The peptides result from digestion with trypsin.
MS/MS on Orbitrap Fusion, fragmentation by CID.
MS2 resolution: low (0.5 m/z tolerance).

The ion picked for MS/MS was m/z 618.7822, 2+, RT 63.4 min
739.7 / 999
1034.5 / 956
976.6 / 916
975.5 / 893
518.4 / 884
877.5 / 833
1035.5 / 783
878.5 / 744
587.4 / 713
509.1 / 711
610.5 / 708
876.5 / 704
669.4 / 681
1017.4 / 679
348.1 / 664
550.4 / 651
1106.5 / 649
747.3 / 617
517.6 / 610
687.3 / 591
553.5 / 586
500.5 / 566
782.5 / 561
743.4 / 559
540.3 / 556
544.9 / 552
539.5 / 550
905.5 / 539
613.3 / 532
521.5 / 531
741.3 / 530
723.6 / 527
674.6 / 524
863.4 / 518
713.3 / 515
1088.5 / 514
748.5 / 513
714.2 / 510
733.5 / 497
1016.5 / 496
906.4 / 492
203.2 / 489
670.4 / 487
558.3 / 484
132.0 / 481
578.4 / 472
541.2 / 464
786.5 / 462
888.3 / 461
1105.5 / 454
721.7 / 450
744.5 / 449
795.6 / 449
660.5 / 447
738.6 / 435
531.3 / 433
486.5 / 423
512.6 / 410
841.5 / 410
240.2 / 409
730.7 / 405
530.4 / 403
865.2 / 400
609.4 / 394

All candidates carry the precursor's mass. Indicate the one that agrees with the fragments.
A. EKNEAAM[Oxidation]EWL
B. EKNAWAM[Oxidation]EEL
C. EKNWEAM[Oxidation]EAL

The answer is C. Matches (b and y ions) = 4 for A, 5 for B and 11 for C.

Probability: 0.98
Fragment ions:
| m/z | ion |
|---|---|
| 132.0 | y1 |
| 203.2 | y2 |
| 550.4 | y5 |
| 865.2 | y7 |
| 558.3 | b4 |
| 687.3 | b5 |
| 905.5 | b7 |
| 1034.5 | b8 |
| 1105.5 | b9 |
| 540.3 | b4-H2O |
| 1035.5 | b8 13C |